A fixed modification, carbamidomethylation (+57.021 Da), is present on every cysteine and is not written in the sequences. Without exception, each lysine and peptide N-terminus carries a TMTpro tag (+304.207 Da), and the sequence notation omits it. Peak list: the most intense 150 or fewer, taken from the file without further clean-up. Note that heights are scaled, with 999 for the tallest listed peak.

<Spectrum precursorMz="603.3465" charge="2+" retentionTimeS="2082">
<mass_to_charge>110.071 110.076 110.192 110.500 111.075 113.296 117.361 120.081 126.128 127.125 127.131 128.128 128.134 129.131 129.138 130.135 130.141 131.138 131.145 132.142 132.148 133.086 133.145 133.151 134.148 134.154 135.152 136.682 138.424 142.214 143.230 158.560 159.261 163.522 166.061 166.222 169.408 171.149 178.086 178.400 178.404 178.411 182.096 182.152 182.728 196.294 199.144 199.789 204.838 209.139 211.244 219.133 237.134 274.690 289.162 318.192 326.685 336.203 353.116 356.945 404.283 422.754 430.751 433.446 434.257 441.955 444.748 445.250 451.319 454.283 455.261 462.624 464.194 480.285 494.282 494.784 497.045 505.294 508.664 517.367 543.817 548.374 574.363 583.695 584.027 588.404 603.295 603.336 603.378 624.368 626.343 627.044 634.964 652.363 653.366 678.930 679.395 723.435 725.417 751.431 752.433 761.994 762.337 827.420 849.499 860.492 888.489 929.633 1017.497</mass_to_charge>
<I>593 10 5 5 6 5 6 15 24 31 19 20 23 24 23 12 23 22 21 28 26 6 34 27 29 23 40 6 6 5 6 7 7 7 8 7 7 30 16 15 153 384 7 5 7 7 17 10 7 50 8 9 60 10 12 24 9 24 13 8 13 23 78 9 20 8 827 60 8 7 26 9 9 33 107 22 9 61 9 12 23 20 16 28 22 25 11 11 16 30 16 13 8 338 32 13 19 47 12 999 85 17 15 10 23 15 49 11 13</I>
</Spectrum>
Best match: EAFVHVVT, 99%
Modified residues: only the fixed ones
Chemical formula: C50[13C]7H89N11[15N]2O15
Theoretical neutral mass: 1204.6777 Da
Precursor mass error: +0.6 ppm
Bonds covered: 7 of 7
From protein: RNA-binding protein 12 (RBM12, Q9NTZ6)
Species: Homo sapiens
Measured neutral mass: 1204.678 Da
Specificity: one end was not made by the enzyme
Fragment matches:
y2: 219.133
y4: 455.261
b1: 434.257
b2: 505.294
b3: 652.363
b4: 751.431
b5: 888.489
b5^2: 444.748
b6^2: 494.282
b7^2: 543.817
a3: 624.368
a4: 723.435
a5: 860.492
internal-VV-CO: 171.149
internal-VV: 199.144
internal-VH-CO: 209.139
internal-VH: 237.134
internal-VHV: 336.203
imm(H): 110.071
imm(F): 120.081
reporter ion: 126.128
reporter ion: 127.125
reporter ion: 127.131
reporter ion: 128.128
reporter ion: 128.134
reporter ion: 129.131
reporter ion: 129.138
reporter ion: 130.135
reporter ion: 130.141
reporter ion: 131.138
reporter ion: 131.145
reporter ion: 132.142
reporter ion: 132.148
reporter ion: 133.145
reporter ion: 133.151
reporter ion: 134.148
reporter ion: 134.154
reporter ion: 135.152
b5^2 iso1: 445.250
b6^2 iso1: 494.784
b3 iso1: 653.366
b4 iso1: 752.433

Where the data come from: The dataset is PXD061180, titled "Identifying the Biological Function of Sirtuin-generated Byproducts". Source species: Homo sapiens. Sample conditions: strain: HCT116; material: cell lysate; extract: soluble fraction after 48-58 °C heat gradient; multiplexed treatments: water control, O-acetyl-ADP-ribose, ADP-ribose, nicotinamide, NAD, AMP (1 mM each). For digestion, trypsin was used. Measured on Orbitrap Fusion Lumos (HCD).